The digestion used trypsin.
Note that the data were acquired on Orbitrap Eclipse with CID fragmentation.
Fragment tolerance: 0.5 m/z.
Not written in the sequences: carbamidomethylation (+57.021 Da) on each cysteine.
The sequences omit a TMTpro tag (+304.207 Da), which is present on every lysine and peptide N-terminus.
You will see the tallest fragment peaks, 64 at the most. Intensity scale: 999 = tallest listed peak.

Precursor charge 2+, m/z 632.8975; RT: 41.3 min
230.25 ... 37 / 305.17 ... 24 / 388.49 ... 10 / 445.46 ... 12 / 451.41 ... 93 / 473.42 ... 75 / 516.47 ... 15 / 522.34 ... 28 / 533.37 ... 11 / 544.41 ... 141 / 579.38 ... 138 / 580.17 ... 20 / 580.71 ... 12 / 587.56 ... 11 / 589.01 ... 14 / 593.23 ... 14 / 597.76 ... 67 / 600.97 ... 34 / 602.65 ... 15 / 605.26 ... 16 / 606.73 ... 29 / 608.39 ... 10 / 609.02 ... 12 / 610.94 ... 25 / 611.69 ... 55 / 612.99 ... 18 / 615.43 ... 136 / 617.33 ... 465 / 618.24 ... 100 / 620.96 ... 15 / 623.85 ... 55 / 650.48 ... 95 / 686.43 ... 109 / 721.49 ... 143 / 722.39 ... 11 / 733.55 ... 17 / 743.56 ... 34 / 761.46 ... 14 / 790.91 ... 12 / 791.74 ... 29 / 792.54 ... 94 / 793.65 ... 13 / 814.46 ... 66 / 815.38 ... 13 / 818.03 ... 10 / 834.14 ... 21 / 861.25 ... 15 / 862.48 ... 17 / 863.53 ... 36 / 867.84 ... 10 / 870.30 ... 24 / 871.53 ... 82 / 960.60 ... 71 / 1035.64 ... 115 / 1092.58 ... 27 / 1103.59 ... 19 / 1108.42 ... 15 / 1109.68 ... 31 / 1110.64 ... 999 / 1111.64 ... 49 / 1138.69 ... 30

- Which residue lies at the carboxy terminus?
  Lysine (K).

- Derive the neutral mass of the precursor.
  1263.780 Da. Working: subtract the proton mass 1.00728 from the m/z, then multiply by 2.

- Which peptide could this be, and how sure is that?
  {"PAAAAGAK": "99%"}

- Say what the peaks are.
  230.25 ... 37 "?" / 305.17 ... 24 "?" / 388.49 ... 10 "?" / 445.46 ... 12 "?" / 451.41 ... 93 "y1" / 473.42 ... 75 "b2" / 516.47 ... 15 "?" / 522.34 ... 28 "y2" / 533.37 ... 11 "?" / 544.41 ... 141 "b3" / 579.38 ... 138 "y3" / 580.17 ... 20 "?" / 580.71 ... 12 "?" / 587.56 ... 11 "?" / 589.01 ... 14 "?" / 593.23 ... 14 "?" / 597.76 ... 67 "?" / 600.97 ... 34 "?" / 602.65 ... 15 "?" / 605.26 ... 16 "?" / 606.73 ... 29 "?" / 608.39 ... 10 "?" / 609.02 ... 12 "?" / 610.94 ... 25 "?" / 611.69 ... 55 "?" / 612.99 ... 18 "?" / 615.43 ... 136 "b4" / 617.33 ... 465 "?" / 618.24 ... 100 "?" / 620.96 ... 15 "?" / 623.85 ... 55 "parent-H2O²⁺" / 650.48 ... 95 "y4" / 686.43 ... 109 "b5" / 721.49 ... 143 "y5" / 722.39 ... 11 "y5 iso1" / 733.55 ... 17 "?" / 743.56 ... 34 "b6" / 761.46 ... 14 "?" / 790.91 ... 12 "?" / 791.74 ... 29 "?" / 792.54 ... 94 "y6" / 793.65 ... 13 "y6 iso1" / 814.46 ... 66 "b7" / 815.38 ... 13 "b7 iso1" / 818.03 ... 10 "?" / 834.14 ... 21 "?" / 861.25 ... 15 "?" / 862.48 ... 17 "?" / 863.53 ... 36 "y7" / 867.84 ... 10 "?" / 870.30 ... 24 "?" / 871.53 ... 82 "?" / 960.60 ... 71 "?" / 1035.64 ... 115 "?" / 1092.58 ... 27 "?" / 1103.59 ... 19 "?" / 1108.42 ... 15 "?" / 1109.68 ... 31 "?" / 1110.64 ... 999 "?" / 1111.64 ... 49 "?" / 1138.69 ... 30 "?"

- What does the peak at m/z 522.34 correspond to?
  Peak at m/z 522.34, assigned y2: the last 2 residues (AK), charge 1+.

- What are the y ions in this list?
  y1, y2, y3, y4, y5, y6 and y7.

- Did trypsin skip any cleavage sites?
  None.

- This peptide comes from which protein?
  Histone H1.4 (H1-4, P43274), residues 161 to 168; number of other genes with the same peptide: 1.